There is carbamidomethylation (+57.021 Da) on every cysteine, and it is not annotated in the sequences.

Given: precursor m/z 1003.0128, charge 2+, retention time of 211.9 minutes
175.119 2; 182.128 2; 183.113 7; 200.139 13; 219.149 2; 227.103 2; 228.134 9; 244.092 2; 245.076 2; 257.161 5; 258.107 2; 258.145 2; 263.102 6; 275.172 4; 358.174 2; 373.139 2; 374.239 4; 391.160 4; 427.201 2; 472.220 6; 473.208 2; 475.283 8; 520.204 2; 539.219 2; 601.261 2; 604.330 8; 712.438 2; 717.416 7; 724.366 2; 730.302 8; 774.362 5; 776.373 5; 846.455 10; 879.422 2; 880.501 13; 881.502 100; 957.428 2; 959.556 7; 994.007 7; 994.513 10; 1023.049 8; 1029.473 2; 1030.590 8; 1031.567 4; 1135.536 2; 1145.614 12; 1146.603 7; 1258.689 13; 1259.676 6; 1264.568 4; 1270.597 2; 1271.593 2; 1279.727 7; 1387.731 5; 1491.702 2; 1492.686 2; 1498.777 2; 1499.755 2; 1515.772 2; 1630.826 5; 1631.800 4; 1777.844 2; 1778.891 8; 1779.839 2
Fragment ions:
ion	m/z
y11+	1258.689
a2+	200.139
y10+	1145.614
precursor-NH3++	994.513
y7+	846.455
b2+	228.134
y4+	475.283
y9+	1030.590
b6-NH3+	730.302
y5+	604.330
y6+	717.416
y8+	959.556
precursor-H2O++	994.007
b4-H2O+	472.220
int. FD	263.102
y14+	1630.826
y12+	1387.731
y2-H2O+	257.161
b14+	1631.800
int. FDQ	391.160
y3+	374.239
y2+	275.172
b4-NH3+	473.208
y2-NH3+	258.145
y13+	1515.772
b11-NH3+	1271.593
y13-NH3+	1498.777
int. DQ	244.092
b5-NH3+	601.261
b3-NH3+	358.174
int. QE	258.107
int. FDQE	520.204
b8-H2O+	957.428
b11-H2O+	1270.597
Proposed peptide: QVFDQELDALEIETVQK 99%
Mods: none | Chemical formula: C88H141N21O32 | Precursor mass error: +2.9 ppm | Explained intensity: 47% | Bonds covered: 14 of 16 | Protein: Pre-mRNA-processing-splicing factor 8 (PRPF8, Q6P2Q9) | Taxon: Homo sapiens | Measured neutral mass: 2004.011 Da | Residues whose order the peaks leave open: Q1-V2, Q16-K17

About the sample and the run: The sample was prepared from Homo sapiens. Sample details: material: peripheral blood mononuclear cell nuclear extract; treatment: none (nuclear proteome); extract: nuclear extract, FASP digest; method: label-free, UPS2 spike-in. The data were collected using HCD fragmentation.